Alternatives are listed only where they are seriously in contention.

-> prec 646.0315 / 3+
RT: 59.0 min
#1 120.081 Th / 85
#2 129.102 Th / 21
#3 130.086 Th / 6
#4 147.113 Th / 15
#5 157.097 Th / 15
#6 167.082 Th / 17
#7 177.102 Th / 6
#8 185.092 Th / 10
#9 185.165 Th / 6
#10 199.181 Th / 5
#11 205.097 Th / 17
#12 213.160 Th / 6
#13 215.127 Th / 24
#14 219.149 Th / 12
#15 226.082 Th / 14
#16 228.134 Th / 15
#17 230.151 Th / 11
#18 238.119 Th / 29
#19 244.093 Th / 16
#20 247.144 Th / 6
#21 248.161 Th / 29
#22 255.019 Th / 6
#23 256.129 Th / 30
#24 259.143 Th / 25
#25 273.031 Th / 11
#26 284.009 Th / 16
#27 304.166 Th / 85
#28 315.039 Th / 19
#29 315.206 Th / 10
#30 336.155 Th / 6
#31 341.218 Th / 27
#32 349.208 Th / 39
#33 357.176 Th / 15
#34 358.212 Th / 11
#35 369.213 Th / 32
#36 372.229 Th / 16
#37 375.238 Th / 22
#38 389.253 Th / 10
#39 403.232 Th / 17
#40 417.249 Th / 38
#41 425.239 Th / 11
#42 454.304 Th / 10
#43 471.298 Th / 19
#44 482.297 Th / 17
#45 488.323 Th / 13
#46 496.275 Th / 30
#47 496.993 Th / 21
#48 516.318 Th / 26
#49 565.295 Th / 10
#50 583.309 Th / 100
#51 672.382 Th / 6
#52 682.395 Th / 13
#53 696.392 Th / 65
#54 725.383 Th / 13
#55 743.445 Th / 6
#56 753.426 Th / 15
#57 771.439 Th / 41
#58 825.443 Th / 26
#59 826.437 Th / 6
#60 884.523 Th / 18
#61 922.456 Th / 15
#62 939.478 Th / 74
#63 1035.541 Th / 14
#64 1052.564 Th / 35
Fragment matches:
120.08	F immonium
129.10	a2
130.09	y1-NH3
147.11	y1
157.10	b2
167.08	int PS-H2O
177.10	int GF-CO
185.09	int PS
185.17	int VL-CO
205.10	int GF
213.16	int VL
219.15	int FV-CO
226.08	int NE-H2O
228.13	int IN
230.15	y2-H2O
238.12	int PSA-H2O
244.09	int NE
247.14	int FV
248.16	y2
256.13	int PSA
304.17	b3
336.16	int SFT
341.22	int IIN
349.21	y3
357.18	int INE
369.21	int LPSA
375.24	a4
403.23	b4
417.25	int GFVL
482.30	int PSAII
488.32	a5
496.28	y4
516.32	b5
565.30	y5-H2O
583.31	y5
682.40	b7-H2O
696.39	y6
743.45	a8
753.43	b8-H2O
771.44	b8
825.44	y7
884.52	b9
922.46	y8-NH3
939.48	y8
1035.54	y9-NH3
1052.56	y9
Best match: VGFVLPSAIINEISFTTK - 99%
Modifications: none | Monoisotopic mass: 1935.0717 Da | Error: +0.5 ppm | Explained intensity: 83% | Backbone bonds with an ion: 14 of 17 | From protein: Keratin-like protein KRT222 (KRT222, Q8N1A0) | Residues: 168-185 | Taxon: Homo sapiens | Neutral mass: 1935.073 Da | Residues whose order the peaks leave open: V1-G2, P6-A8

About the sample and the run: Derived from Homo sapiens. Protease: trypsin. Precursor fragmentation: HCD.